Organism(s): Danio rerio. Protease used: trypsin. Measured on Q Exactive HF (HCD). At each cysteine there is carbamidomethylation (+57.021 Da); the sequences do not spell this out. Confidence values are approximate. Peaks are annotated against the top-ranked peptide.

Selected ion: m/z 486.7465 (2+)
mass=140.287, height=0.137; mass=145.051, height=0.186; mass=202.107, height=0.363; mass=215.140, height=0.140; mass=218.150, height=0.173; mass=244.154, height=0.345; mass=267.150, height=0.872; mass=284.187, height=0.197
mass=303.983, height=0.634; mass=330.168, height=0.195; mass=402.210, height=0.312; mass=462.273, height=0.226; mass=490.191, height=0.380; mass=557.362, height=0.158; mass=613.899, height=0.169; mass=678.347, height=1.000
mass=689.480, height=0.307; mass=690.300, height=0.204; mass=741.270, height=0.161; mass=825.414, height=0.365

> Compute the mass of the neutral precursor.
Evaluating 2 × (m/z − 1.00728) gives 971.478 Da.

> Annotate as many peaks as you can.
{"218.150": "y2", "267.150": "a2", "330.168": "TDL internal", "462.273": "y4", "678.347": "y6", "825.414": "y7"}

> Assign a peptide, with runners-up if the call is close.
FFTDLMAK (0.99)

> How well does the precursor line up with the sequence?
Computed m/z 486.7466, giving -0.2 ppm error.

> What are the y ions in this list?
y2, y4, y6 and y7.